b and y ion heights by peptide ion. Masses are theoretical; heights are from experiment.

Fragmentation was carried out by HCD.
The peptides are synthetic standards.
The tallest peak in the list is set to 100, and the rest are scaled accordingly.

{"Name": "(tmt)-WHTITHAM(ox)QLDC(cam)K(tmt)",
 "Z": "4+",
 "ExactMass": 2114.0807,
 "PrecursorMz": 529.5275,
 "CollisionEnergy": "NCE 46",
 "mz": [268.657, 277.158, 327.682, 335.854, 359.533, 376.276, 384.224, 408.545, 416.250, 434.748, 503.277, 536.306, 538.796, 553.308, 612.313, 651.333, 654.356, 764.417, 767.440, 868.488],
 "rel": [4, 24, 28, 15, 4, 96, 10, 5, 43, 16, 42, 100, 28, 40, 7, 61, 31, 7, 27, 29],
 "annotation": ["y2^2", "b2^2", "b3^2", "b6^3", "b7^3", "y1", "b4^2", "b8^3", "b1", "b5^2", "b6^2", "y2", "b7^2", "b2", "b8^2", "y3", "b3", "y4", "b4", "b5"]}

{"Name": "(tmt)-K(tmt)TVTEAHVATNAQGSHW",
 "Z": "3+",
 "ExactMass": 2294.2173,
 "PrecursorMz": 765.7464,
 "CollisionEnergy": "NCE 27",
 "mz": [342.156, 394.276, 486.210, 509.321, 544.839, 604.284, 613.369, 614.268, 639.802, 662.903, 698.422, 748.945, 805.967, 841.486, 900.396, 905.515, 934.026, 971.433, 977.542, 1070.501],
 "rel": [33, 6, 13, 9, 24, 8, 100, 8, 10, 96, 47, 12, 11, 20, 20, 20, 11, 51, 28, 24],
 "annotation": ["y2", "b3^2", "y4", "b5^2", "b6^2", "y11^2", "b7^2", "y5", "y12^2", "b8^2", "b9^2", "b10^2", "b11^2", "b12^2", "y8", "b13^2", "b14^2", "y9", "b15^2", "y10"]}

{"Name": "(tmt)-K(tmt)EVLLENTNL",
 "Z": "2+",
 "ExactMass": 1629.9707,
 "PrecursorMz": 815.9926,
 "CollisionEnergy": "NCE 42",
 "mz": [132.102, 246.145, 521.357, 585.879, 587.428, 642.900, 693.424, 716.471, 815.539, 928.623, 1041.707, 1170.750, 1284.793],
 "rel": [4, 15, 100, 100, 33, 52, 2, 67, 56, 52, 21, 12, 4],
 "annotation": ["y1", "y2", "b5^2", "b6^2", "b1", "b7^2", "b8^2", "b2", "b3", "b4", "b5", "b6", "b7"]}

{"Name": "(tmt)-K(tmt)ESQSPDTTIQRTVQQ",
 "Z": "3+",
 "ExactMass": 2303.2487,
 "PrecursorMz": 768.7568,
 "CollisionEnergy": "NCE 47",
 "mz": [147.076, 275.135, 294.218, 358.739, 402.255, 466.284, 509.800, 558.327, 587.428, 615.840, 631.352, 666.364, 716.471, 716.888, 759.411, 803.503, 837.459, 872.495, 915.510, 931.561, 973.543, 1015.568, 1018.593, 1074.590, 1189.617, 1230.673, 1286.670, 1373.702],
 "rel": [28, 13, 21, 85, 68, 74, 63, 16, 31, 100, 24, 23, 20, 16, 22, 16, 5, 18, 4, 19, 15, 4, 13, 41, 8, 6, 11, 5],
 "annotation": ["y1", "y2", "b1^2", "b2^2", "b3^2", "b4^2", "b5^2", "b6^2", "b1", "b7^2", "y5", "b8^2", "b2", "b9^2", "y6", "b3", "b11^2", "y7", "b12^2", "b4", "y8", "b14^2", "b5", "y9", "y10", "b7", "y11", "y12"]}

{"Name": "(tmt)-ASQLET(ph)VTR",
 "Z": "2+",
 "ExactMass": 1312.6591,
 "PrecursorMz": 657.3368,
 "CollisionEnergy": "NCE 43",
 "mz": [175.119, 276.167, 301.207, 375.235, 388.239, 516.298, 629.382, 758.425],
 "rel": [100, 22, 39, 28, 32, 98, 56, 31],
 "annotation": ["y1", "y2", "b1", "y3", "b2", "b3", "b4", "b5"]}

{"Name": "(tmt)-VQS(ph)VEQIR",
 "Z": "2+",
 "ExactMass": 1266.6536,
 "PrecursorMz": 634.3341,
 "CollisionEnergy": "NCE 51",
 "mz": [175.119, 288.203, 329.239, 416.262, 457.297, 545.304, 644.373],
 "rel": [100, 20, 63, 25, 37, 8, 8],
 "annotation": ["y1", "y2", "b1", "y3", "b2", "y4", "y5"]}

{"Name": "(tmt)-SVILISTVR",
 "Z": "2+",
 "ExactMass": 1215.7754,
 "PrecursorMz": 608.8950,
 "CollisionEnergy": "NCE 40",
 "mz": [175.119, 274.187, 317.202, 375.235, 416.271, 462.267, 529.355, 575.351, 642.439, 688.435, 755.523, 801.519, 842.555, 900.588, 943.603],
 "rel": [100, 9, 39, 6, 41, 11, 68, 11, 90, 17, 23, 17, 12, 12, 4],
 "annotation": ["y1", "y2", "b1", "y3", "b2", "y4", "b3", "y5", "b4", "y6", "b5", "y7", "b6", "y8", "b7"]}

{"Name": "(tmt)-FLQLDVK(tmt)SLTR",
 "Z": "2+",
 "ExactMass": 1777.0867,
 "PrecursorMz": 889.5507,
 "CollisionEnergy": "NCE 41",
 "mz": [175.119, 276.167, 377.239, 389.251, 466.808, 476.283, 490.323, 580.864, 618.381, 644.893, 651.913, 695.429, 701.435, 731.465, 751.971, 802.495, 833.541, 846.492, 932.609, 945.561, 1047.636, 1160.720, 1288.779, 1302.819, 1401.863, 1603.982],
 "rel": [38, 6, 95, 4, 18, 13, 45, 3, 53, 3, 5, 8, 5, 12, 8, 5, 12, 68, 100, 12, 25, 26, 22, 5, 29, 19],
 "annotation": ["y1", "y2", "b1", "y3", "y6^2", "y4", "b2", "y8^2", "b3", "y9^2", "b7^2", "b8^2", "y10^2", "b4", "b9^2", "b10^2", "y5", "b5", "y6", "b6", "y7", "y8", "y9", "b7", "y10", "b10"]}

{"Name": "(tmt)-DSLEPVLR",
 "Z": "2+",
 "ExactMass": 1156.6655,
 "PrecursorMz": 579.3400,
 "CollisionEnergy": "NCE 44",
 "mz": [175.119, 288.203, 345.197, 387.271, 432.229, 484.324, 545.313, 613.367, 674.356, 726.451, 771.409, 813.483, 870.477],
 "rel": [95, 10, 33, 2, 50, 69, 47, 4, 100, 4, 17, 29, 8],
 "annotation": ["y1", "y2", "b1", "y3", "b2", "y4", "b3", "y5", "b4", "y6", "b5", "y7", "b6"]}

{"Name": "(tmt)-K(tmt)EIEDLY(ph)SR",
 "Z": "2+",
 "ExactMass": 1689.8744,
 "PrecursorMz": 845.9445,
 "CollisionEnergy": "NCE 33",
 "mz": [175.119, 262.151, 479.802, 505.181, 537.316, 587.428, 593.858, 618.265, 715.373, 716.471, 733.292, 758.889, 829.555, 862.334, 958.597, 975.418, 1073.624, 1104.461, 1186.708, 1516.770],
 "rel": [24, 8, 3, 9, 19, 20, 10, 100, 7, 19, 22, 10, 9, 7, 15, 11, 51, 6, 4, 4],
 "annotation": ["y1", "y2", "b4^2", "y3", "b5^2", "b1", "b6^2", "y4", "b7^2", "b2", "y5", "b8^2", "b3", "y6", "b4", "y7", "b5", "y8", "b6", "b8"]}